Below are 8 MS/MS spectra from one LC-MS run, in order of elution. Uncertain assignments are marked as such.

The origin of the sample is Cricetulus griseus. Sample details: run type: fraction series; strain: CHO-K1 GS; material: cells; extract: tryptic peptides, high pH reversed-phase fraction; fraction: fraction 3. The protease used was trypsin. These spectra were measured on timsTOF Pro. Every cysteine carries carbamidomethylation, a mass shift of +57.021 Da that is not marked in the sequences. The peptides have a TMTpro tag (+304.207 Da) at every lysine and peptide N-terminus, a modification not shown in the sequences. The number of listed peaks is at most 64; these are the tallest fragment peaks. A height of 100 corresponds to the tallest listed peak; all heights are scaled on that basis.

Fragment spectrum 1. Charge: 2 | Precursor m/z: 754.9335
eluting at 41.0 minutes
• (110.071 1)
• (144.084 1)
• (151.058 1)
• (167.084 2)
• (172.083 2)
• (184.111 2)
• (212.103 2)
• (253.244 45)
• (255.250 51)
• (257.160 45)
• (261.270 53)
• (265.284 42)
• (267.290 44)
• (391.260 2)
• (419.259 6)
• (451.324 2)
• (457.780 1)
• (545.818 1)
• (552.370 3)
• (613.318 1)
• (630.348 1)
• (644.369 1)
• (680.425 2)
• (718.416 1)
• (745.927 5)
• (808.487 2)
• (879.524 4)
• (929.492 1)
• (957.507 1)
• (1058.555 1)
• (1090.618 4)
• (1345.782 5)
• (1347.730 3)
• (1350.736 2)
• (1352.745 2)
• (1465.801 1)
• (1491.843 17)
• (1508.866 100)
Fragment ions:
  451.324 y1+
  552.370 y2+
  680.425 y3+
  808.487 y4+
  879.524 y5+
  1090.618 y7+
  545.818 y7++
  419.259 b1+
  630.348 b3+
  957.507 b6+
  1058.555 b7+
  613.318 b3-NH3+
  391.260 a1+
  745.927 precursor-H2O++
  1508.866 precursor+
Candidates, best first: {"NPNAQQTK": "good, 90%"}
Elemental formula: C52[13C]14H111N15[15N]4O20 | Bond coverage: 6 of 7 | Measured neutral mass: 1507.852 Da

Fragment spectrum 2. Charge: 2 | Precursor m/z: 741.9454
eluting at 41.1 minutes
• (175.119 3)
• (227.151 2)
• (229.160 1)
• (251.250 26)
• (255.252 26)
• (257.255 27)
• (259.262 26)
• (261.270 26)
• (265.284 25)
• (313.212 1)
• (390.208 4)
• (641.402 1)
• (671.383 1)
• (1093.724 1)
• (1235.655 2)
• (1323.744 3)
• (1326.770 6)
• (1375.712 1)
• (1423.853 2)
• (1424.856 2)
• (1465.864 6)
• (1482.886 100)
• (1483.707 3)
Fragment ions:
  175.119 y1+
  390.208 y3+
  1482.886 precursor+
Candidates, best first: {"QKLDSQR": "good, 90%"}
Elemental formula: C51[13C]14H113N15[15N]4O19 | Bond coverage: 2 of 6 | Measured neutral mass: 1481.876 Da

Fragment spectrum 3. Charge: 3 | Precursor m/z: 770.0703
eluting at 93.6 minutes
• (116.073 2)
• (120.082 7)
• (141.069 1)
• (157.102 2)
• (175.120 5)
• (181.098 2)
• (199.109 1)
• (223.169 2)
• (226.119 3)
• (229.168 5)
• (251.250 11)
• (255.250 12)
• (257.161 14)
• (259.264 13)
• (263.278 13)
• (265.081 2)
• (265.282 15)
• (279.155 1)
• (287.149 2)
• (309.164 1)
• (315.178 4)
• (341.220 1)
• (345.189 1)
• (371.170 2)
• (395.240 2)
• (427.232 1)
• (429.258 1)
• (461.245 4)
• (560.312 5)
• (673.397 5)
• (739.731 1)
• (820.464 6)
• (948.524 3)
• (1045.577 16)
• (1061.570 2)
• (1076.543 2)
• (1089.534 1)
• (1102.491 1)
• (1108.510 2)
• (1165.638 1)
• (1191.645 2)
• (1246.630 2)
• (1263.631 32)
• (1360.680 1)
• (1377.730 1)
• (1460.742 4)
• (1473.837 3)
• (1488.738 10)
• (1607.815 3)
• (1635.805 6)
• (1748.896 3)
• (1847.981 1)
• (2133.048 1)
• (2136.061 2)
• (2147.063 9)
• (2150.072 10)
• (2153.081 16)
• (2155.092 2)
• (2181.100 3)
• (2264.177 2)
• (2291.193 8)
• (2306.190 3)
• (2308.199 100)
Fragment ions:
  175.120 y1+
  461.245 y5+
  560.312 y6+
  673.397 y7+
  820.464 y8+
  948.524 y9+
  1045.577 y10+
  1061.570 b6+
  1263.631 b8+
  1360.680 b9+
  1488.738 b10+
  1635.805 b11+
  1748.896 b12+
  1460.742 a10+
  1607.815 a11+
  2308.199 precursor+
  120.082 imm(F)
Candidates, best first: {"RPTEICSDPQFIVGGATR": "good, 90%"}
Elemental formula: C93[13C]7H163N27[15N]2O31S | Bond coverage: 8 of 17 | Measured neutral mass: 2307.189 Da

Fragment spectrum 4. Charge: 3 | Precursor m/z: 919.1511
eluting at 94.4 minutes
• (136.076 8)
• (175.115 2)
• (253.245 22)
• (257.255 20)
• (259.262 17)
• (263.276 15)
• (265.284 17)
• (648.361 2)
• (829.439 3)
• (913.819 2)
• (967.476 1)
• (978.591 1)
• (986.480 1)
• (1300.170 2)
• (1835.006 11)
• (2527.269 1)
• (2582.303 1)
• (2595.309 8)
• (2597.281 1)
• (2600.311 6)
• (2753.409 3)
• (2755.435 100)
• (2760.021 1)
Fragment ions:
  978.591 y5+
  829.439 y12++
  648.361 b3+
  967.476 b6-H2O+
  2755.435 precursor+
  136.076 imm(Y)
Candidates, best first: {"SQQYSSIYGASVSDEELKR": "tentative, 60%"}
Measured neutral mass: 2754.431 Da

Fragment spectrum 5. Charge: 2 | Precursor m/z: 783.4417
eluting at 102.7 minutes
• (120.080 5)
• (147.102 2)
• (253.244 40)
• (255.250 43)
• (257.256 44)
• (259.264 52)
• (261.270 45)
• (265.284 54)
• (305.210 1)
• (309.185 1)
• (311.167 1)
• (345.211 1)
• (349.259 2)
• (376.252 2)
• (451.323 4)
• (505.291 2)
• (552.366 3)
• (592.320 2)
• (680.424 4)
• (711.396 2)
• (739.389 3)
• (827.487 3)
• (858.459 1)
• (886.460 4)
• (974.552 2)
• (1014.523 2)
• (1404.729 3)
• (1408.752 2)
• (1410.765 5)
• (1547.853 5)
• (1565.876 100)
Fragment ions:
  451.323 y1+
  552.366 y2+
  680.424 y3+
  827.487 y4+
  974.552 y5+
  376.252 b1+
  505.291 b2+
  592.320 b3+
  739.389 b4+
  886.460 b5+
  1014.523 b6+
  711.396 a4+
  1565.876 precursor+
  120.080 imm(F)
Candidates, best first: {"AESFFQTK": "good, 90%"}
Elemental formula: C60[13C]14H114N12[15N]4O20 | Bond coverage: 7 of 7 | Measured neutral mass: 1564.869 Da

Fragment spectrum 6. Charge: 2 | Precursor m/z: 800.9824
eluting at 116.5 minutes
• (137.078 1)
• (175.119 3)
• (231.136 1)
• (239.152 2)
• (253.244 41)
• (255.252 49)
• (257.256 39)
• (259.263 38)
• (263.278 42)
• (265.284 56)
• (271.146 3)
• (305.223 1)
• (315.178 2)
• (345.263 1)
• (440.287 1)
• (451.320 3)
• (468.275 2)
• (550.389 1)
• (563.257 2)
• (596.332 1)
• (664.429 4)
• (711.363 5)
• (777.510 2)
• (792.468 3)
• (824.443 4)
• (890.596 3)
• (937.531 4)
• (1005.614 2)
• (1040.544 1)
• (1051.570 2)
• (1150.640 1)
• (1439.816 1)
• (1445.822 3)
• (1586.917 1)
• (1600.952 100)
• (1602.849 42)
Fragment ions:
  451.320 y1+
  550.389 y2+
  664.429 y3+
  777.510 y4+
  824.443 b5+
  937.531 b6+
  1051.570 b7+
  1150.640 b8+
  792.468 precursor-NH3++
  1600.952 precursor+
Candidates, best first: {"DLFGSLNVK": "good, 90%"}
Elemental formula: C61[13C]14H123N13[15N]4O20 | Bond coverage: 4 of 8 | Measured neutral mass: 1599.950 Da

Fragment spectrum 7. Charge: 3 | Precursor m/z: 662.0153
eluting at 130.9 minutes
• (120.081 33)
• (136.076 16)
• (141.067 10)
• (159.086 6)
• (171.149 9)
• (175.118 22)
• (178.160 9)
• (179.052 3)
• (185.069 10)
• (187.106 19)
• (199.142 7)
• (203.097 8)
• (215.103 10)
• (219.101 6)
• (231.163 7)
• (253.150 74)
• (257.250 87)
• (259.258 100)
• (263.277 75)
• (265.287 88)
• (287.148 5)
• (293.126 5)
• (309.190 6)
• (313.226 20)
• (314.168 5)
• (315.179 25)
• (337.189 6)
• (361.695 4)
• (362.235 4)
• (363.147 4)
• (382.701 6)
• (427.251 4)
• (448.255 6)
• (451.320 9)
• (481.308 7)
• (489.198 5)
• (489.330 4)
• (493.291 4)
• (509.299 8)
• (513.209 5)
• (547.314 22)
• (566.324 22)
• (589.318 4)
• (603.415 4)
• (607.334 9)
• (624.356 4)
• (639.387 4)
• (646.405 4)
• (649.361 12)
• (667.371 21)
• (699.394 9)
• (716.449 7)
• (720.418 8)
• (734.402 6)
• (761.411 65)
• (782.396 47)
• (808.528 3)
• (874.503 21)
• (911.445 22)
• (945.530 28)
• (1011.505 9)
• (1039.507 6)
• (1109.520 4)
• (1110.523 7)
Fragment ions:
  175.118 y1+
  448.255 y4+
  547.314 y5+
  761.411 y7+
  874.503 y8+
  945.530 y9+
  362.235 b1+
  509.299 b2+
  566.324 b3+
  667.371 b4+
  782.396 b5+
  911.445 b6+
  1039.507 b7+
  1110.523 b8+
  649.361 b4-H2O+
  481.308 a2+
  1011.505 a7+
  314.168 internal VDV
  427.251 internal IVDV
  120.081 imm(F)
Candidates, best first: {"GFGTDEQAIVDVVSSR": "firm, 99%"}
Elemental formula: C79[13C]7H139N21[15N]2O30 | Bond coverage: 12 of 15 | Measured neutral mass: 1983.024 Da

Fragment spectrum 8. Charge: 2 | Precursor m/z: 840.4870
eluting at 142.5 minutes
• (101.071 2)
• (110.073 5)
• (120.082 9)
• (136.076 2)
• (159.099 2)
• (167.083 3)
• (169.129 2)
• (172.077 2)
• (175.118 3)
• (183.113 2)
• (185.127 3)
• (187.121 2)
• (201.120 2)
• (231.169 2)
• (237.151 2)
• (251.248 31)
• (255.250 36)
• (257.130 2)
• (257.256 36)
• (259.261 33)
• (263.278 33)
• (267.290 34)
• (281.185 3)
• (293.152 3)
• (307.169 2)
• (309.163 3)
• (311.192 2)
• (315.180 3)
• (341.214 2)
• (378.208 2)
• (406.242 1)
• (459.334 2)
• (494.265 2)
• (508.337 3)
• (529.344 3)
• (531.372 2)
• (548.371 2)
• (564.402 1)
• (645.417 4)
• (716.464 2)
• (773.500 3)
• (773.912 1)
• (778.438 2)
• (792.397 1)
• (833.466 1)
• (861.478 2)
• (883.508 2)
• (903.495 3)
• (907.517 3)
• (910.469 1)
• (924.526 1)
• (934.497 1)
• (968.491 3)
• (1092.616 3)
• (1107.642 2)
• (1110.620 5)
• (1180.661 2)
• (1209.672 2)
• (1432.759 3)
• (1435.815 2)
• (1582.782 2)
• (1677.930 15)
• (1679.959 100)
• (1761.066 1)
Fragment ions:
  175.118 y1+
  529.344 y4+
  1110.620 y9-NH3+
  1679.959 precursor+
  101.071 imm(Q)
  120.082 imm(F)
Candidates, best first: {"FTIEQIDLLQR": "tentative, 60%"}
Measured neutral mass: 1678.959 Da